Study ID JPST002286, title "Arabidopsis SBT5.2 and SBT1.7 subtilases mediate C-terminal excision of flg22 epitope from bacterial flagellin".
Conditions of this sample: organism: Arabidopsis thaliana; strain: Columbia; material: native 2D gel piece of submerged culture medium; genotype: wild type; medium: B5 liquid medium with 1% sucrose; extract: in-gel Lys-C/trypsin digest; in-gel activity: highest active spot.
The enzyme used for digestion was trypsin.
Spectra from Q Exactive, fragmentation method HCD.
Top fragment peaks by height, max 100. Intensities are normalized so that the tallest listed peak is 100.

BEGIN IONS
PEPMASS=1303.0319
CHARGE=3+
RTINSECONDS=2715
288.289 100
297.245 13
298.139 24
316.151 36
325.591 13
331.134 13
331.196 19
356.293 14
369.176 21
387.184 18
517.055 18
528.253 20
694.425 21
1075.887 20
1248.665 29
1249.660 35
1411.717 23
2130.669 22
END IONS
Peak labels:
mz,ion
331.196,y3 +PSK
694.425,y6 +HIL
1248.665,y11
1411.717,y12 +Y
316.151,b3 +VSE
298.139,b3-18
1249.660,y11 isotope
What it could be:
1) VSEVASLFQVDPISILLANAIDISYPDVENHILPSK, probability 60%
2) something unlisted, probability 40%
Measured neutral mass: 3906.074 Da